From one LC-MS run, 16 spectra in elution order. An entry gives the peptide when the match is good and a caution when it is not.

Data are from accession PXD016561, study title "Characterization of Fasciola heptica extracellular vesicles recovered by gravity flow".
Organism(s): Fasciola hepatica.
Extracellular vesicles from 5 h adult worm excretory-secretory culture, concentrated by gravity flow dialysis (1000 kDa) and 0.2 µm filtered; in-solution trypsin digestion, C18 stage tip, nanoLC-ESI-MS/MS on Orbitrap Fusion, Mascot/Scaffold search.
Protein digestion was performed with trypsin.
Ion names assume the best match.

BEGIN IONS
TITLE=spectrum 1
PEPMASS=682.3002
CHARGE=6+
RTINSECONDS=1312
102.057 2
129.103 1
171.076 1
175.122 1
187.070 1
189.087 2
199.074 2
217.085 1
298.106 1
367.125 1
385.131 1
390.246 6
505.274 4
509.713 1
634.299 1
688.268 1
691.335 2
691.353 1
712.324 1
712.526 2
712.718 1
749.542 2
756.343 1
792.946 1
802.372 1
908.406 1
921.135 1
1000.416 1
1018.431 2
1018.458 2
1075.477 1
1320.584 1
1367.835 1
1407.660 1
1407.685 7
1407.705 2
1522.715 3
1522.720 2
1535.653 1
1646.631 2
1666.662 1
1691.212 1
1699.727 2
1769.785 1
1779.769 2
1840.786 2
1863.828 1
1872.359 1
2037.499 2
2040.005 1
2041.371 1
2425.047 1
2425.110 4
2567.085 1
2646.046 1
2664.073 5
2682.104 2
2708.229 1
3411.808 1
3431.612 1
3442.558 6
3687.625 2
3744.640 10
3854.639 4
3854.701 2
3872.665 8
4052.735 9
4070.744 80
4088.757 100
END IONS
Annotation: none
Call: no reliable match

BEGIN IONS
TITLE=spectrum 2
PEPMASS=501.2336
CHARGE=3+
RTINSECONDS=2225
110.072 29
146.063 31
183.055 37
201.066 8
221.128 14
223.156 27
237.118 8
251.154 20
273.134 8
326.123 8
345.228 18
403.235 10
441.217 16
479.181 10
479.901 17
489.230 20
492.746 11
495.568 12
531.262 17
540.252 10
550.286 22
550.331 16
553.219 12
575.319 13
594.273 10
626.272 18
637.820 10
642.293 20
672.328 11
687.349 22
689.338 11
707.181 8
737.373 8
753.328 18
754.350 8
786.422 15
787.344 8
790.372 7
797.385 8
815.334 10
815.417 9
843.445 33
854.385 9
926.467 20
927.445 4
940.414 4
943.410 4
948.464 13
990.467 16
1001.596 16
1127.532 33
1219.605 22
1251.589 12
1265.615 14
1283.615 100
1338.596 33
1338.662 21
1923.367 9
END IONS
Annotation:
m/z 110.072: immonium H
m/z 223.156: a2
m/z 687.349: y5
m/z 251.154: b2
m/z 626.272: y10^2
m/z 479.901: prec-CH4SO^3
m/z 403.235: y3
m/z 594.273: y10-CH4SO^2
m/z 815.334: b7
m/z 815.417: y6
m/z 787.344: a7
Call: HIDSSM[Oxidation]QHFLDR (prob. 90%)
PTMs: oxidation on M6
Calculated mass: 1500.6780 Da
Species: Fasciola hepatica

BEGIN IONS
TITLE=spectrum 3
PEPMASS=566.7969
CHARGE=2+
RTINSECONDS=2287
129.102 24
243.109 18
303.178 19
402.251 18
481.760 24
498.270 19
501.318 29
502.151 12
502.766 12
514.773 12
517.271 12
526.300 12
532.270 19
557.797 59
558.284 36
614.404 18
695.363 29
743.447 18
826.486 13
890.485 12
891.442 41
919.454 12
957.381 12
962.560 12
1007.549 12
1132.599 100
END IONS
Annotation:
m/z 557.797: prec-H2O^2
m/z 558.284: prec-NH3^2
m/z 501.318: y4
m/z 303.178: y2
m/z 243.109: b2
m/z 614.404: y5
m/z 743.447: y6
m/z 402.251: y3
m/z 826.486: y7-CH4SO
m/z 502.766: y8^2
m/z 890.485: y7
Call: QNM[Oxidation]ELVVQR (prob. 90%)
PTMs: oxidation on M3
Calculated mass: 1131.5706 Da
Species: Fasciola hepatica

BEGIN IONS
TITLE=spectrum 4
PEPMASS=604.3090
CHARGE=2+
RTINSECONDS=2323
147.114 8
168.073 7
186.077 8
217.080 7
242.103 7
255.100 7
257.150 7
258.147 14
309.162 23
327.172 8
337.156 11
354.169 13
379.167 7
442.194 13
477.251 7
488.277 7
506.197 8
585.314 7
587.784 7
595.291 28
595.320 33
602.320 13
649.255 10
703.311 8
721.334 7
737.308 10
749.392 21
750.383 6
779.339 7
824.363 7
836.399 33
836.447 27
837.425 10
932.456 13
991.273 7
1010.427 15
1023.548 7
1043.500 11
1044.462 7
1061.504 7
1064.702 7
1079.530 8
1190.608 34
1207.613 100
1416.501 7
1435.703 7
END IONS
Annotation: none
Call: not identified

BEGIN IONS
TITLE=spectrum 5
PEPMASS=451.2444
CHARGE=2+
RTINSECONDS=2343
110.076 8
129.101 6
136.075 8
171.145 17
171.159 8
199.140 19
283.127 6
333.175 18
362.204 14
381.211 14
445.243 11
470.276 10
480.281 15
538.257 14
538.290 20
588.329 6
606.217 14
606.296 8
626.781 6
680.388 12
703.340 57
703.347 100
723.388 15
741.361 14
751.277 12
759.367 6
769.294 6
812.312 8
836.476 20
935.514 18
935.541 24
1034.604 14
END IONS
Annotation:
m/z 703.347: y6
m/z 333.175: y3
m/z 606.296: y5
m/z 129.101: y1-H2O
Call: VVPC[Carbamidomethyl]IGEK (prob. 75%)
Apparently also in the isolation window: ETTC[Carbamidomethyl]NYVVIGKPEHR/4 at m/z 451.48, with b5 606.217, y6 723.388, y7 836.476, y8 935.541, y9 1034.604

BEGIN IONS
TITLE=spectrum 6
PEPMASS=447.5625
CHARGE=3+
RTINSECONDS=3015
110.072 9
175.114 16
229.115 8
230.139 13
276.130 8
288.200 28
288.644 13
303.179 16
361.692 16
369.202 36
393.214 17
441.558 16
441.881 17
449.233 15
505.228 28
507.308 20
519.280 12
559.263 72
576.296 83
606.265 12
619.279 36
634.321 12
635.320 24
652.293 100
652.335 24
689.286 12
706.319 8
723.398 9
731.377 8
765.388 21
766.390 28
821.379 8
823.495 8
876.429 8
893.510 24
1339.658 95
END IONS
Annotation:
m/z 652.293: b7
m/z 576.296: y4
m/z 559.263: y4-NH3
m/z 288.200: y2
m/z 765.388: b8
m/z 441.881: prec-NH3^3
m/z 441.558: prec-H2O^3
m/z 288.644: y4^2
m/z 110.072: immonium H
m/z 229.115: internal DL
m/z 876.429: b9-NH3
Call: GSLHAADLQC[Carbamidomethyl]LR (prob. 55%)

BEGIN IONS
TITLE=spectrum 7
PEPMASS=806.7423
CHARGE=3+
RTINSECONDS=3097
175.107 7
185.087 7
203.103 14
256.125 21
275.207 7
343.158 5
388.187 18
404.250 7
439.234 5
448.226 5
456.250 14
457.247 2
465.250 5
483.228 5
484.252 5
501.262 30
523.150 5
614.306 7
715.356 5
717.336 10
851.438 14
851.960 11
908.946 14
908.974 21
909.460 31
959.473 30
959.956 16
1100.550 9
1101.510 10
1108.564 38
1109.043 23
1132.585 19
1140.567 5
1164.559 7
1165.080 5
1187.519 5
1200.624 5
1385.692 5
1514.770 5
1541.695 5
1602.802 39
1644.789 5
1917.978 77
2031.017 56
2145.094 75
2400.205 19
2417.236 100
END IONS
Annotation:
m/z 1917.978: y17
m/z 2145.094: y19
m/z 2031.017: y18
m/z 1602.802: y14
m/z 1108.564: y20^2
m/z 501.262: b5
m/z 959.473: y17^2
m/z 256.125: b3-H2O
m/z 1132.585: y9
m/z 388.187: b4
m/z 908.946: y16^2
m/z 203.103: b2
m/z 851.438: y15^2
m/z 717.336: b7
m/z 175.107: a2
m/z 275.207: y2
m/z 404.250: y3
m/z 1514.770: y13-NH3
Call: TTANLTDVAANVDERNETVEKK (prob. 90%)
PTMs: none
Calculated mass: 2417.2034 Da
Species: Fasciola hepatica

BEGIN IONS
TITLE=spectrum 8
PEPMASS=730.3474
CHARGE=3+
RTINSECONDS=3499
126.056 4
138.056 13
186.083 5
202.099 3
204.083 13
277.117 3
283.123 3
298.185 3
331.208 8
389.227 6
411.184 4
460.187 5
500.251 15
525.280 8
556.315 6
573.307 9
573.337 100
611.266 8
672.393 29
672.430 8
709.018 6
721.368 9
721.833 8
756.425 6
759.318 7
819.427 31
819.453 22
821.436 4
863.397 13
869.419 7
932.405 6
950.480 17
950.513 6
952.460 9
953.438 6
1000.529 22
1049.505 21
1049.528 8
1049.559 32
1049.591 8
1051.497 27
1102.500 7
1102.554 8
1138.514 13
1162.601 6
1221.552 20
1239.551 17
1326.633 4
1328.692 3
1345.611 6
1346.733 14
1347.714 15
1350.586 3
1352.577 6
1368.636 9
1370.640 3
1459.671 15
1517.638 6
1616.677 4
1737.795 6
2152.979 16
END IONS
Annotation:
m/z 573.337: y5
m/z 819.427: y7
m/z 672.393: y6
m/z 1221.552: b11-H2O
m/z 950.480: y8
m/z 1239.551: b11
m/z 863.397: b7
m/z 1138.514: b10
m/z 611.266: b11-H2O^2
m/z 759.318: b13^2
m/z 1352.577: b12-H2O
m/z 1517.638: b13
m/z 556.315: y5-NH3
m/z 709.018: prec-CH4SO^3
m/z 932.405: b8-H2O
m/z 1616.677: b14
m/z 1326.633: y12
m/z 277.117: internal FE
Call: KFEEQNSSTSTMM[Oxidation]VPSITR (prob. 90%)
PTMs: oxidation on M13
Calculated mass: 2188.0140 Da
Species: Fasciola hepatica

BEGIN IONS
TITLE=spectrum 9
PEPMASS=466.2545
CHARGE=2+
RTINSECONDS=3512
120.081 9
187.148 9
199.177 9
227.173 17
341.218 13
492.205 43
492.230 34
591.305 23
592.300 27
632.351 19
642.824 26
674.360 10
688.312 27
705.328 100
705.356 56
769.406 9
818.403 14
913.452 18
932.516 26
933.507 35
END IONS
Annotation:
m/z 705.328: y6
m/z 492.230: y4
m/z 688.312: y6-NH3
m/z 227.173: b2
m/z 818.403: y7
m/z 341.218: b3
m/z 199.177: a2
Call: LLNVGEMR (prob. 70%)

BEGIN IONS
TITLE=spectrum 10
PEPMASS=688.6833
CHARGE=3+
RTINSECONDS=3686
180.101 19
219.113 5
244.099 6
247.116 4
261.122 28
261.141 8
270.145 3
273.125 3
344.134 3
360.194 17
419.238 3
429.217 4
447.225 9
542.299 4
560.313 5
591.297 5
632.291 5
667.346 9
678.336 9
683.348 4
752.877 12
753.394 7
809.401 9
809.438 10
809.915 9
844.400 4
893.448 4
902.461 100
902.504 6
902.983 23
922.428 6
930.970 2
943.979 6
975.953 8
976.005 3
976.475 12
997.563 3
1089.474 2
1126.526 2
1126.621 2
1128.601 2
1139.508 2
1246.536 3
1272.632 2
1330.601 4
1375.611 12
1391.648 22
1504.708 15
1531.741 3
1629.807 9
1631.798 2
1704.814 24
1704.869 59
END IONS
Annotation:
m/z 902.461: y16^2
m/z 1704.869: y15
m/z 261.122: b2
m/z 1391.648: y12
m/z 360.194: b3
m/z 1504.708: y13
m/z 752.877: y13^2
m/z 678.336: y6
m/z 447.225: b4
m/z 667.346: prec-CH4SO^3
m/z 809.401: y14^2
m/z 922.428: y8
m/z 560.313: b5
m/z 632.291: y11^2
m/z 893.448: y16-H2O^2
m/z 542.299: b5-H2O
m/z 429.217: b4-H2O
m/z 844.400: y15-NH3^2
m/z 273.125: y2-NH3
Call: IM[Oxidation]VSLIQANRDESTTVDR (prob. 90%)
PTMs: oxidation on M2
Calculated mass: 2063.0317 Da
Species: Fasciola hepatica

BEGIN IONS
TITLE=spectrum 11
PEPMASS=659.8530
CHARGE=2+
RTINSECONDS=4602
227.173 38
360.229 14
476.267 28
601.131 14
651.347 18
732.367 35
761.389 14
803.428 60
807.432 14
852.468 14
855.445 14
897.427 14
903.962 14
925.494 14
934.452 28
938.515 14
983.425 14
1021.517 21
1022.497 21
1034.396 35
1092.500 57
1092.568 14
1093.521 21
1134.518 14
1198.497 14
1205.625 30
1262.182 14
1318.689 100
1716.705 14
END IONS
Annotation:
m/z 803.428: y7
m/z 227.173: b2
m/z 1205.625: y11
m/z 476.267: y4
m/z 934.452: y8
m/z 651.347: prec-NH3^2
Call: LLASMAQQGLMR (prob. 85%)
PTMs: none
Calculated mass: 1317.6897 Da
Species: Fasciola hepatica

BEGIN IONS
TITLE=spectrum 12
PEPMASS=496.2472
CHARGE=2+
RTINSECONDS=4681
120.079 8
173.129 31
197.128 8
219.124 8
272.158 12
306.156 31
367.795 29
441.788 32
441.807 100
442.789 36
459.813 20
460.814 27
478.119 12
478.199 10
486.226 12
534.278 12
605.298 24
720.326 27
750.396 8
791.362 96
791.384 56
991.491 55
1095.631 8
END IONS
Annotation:
m/z 791.362: y7
m/z 173.129: a2
m/z 306.156: y2
m/z 720.326: y6
m/z 605.298: y5
m/z 272.158: b3
Call: SLADALDMR (prob. 99%)
PTMs: none
Calculated mass: 990.4804 Da
Species: Fasciola hepatica

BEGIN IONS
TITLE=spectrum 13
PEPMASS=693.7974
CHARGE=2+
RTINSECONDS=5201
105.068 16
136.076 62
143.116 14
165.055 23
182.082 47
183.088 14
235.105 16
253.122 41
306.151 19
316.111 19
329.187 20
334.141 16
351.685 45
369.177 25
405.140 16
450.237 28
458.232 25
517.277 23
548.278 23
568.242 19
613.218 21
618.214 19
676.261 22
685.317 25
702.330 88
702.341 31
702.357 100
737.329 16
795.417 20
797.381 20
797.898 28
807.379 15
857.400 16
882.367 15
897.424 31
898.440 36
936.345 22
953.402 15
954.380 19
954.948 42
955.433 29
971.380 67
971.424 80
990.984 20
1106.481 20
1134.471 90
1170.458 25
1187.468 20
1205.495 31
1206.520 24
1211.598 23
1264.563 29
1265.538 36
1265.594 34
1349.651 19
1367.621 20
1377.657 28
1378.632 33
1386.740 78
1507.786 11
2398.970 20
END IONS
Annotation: none
Call: unassigned

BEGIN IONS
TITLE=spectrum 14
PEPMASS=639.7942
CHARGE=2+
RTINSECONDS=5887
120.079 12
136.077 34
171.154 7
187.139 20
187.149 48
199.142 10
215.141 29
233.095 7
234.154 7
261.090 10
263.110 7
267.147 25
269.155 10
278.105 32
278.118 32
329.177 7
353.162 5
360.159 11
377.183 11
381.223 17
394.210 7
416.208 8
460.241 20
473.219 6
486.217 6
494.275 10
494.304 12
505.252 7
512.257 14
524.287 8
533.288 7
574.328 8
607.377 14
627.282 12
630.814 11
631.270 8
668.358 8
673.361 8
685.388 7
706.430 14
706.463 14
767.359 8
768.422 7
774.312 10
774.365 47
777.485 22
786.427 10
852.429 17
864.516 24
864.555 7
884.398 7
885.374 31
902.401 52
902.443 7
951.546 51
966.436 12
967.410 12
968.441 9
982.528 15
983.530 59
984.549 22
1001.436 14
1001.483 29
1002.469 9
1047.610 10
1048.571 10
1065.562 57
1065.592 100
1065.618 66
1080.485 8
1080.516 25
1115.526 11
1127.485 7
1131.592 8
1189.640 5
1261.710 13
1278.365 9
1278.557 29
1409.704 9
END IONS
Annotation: none
Call: no reliable match

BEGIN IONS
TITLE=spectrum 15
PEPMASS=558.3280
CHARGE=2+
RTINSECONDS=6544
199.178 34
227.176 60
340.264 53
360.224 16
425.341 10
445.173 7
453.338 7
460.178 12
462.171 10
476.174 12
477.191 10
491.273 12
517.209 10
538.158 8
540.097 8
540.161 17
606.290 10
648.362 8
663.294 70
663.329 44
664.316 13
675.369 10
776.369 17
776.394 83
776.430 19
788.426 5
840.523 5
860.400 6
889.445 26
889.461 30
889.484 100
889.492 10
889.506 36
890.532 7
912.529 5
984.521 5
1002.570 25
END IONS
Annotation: none
Call: unidentified

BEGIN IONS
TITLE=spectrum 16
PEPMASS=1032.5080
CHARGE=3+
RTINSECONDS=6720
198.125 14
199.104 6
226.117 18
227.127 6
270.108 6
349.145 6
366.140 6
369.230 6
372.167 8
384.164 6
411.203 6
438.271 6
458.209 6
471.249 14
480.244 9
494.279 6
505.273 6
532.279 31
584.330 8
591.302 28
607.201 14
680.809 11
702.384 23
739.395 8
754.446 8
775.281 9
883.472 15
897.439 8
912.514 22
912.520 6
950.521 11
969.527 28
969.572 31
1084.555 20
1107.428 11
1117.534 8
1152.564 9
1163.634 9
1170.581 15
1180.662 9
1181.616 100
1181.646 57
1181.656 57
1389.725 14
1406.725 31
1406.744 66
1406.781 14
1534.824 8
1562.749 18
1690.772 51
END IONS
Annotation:
m/z 1690.772: b16
m/z 532.279: y6
m/z 702.384: y8
m/z 226.117: internal GAP
m/z 883.472: b8
m/z 471.249: b4
m/z 1163.634: y13-NH3
m/z 1180.662: y13
m/z 1117.534: b10
m/z 584.330: b5
m/z 754.446: b7
m/z 438.271: internal PLGIG
m/z 912.520: y10
Call: VLEELGIEM[Oxidation]SNEMAGAPQPNGPLGIGASAAR (prob. 60%) or VLEELGIEMSNEM[Oxidation]AGAPQPNGPLGIGASAAR (prob. 30%)
These differ only in where the modification sits.
Species: Fasciola hepatica